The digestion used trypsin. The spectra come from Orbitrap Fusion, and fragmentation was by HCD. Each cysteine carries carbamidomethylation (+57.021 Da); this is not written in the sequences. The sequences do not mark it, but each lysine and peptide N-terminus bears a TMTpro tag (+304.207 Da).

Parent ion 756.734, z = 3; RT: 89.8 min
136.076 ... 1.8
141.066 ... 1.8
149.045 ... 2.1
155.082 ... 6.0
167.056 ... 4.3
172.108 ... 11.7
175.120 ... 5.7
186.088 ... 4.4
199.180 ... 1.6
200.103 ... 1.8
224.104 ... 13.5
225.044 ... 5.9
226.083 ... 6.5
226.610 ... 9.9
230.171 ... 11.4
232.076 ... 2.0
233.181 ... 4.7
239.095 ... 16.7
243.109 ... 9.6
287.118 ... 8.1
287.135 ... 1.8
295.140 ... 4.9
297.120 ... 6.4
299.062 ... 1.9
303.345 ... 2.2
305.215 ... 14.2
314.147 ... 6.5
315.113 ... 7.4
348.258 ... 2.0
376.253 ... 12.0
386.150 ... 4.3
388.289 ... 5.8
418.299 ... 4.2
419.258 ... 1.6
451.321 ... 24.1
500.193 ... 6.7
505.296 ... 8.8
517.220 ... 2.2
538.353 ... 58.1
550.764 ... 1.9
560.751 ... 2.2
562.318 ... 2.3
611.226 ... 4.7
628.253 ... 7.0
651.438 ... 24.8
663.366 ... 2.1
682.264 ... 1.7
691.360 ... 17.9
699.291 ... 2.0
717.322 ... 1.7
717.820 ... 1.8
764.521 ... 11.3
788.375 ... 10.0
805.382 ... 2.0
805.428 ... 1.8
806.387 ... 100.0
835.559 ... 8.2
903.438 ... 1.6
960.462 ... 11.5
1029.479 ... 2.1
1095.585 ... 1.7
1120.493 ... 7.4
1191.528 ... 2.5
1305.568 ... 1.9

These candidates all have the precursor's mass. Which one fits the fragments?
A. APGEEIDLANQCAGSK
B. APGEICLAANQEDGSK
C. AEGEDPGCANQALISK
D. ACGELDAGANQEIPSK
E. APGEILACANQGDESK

C. For the b and y ions, the match counts are 4 for A, 4 for B, 15 for C, 3 for D and 4 for E.

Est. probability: 99%
Peak identities: b5 806.387 | y2 538.353 | y3 651.438 | y1 451.321 | b4 691.360 | whole tag 305.215 | b1 376.253 | QA-CO internal 172.108 | b7 960.462 | y4 764.521 | b5-H2O 788.375 | NQ internal 243.109 | b2 505.296 | y5 835.559 | b8 1120.493 | PGC internal 315.113 | PGCANQ internal 628.253 | PGCAN internal 500.193 | ANQ internal 314.147 | PG internal 155.082 | AN internal 186.088 | PGCA internal 386.150 | b9 1191.528 | b3 562.318 | a4 663.366 | CA internal 232.076 | a1 348.258 | b10 1305.568 | QA internal 200.103 | b6 903.438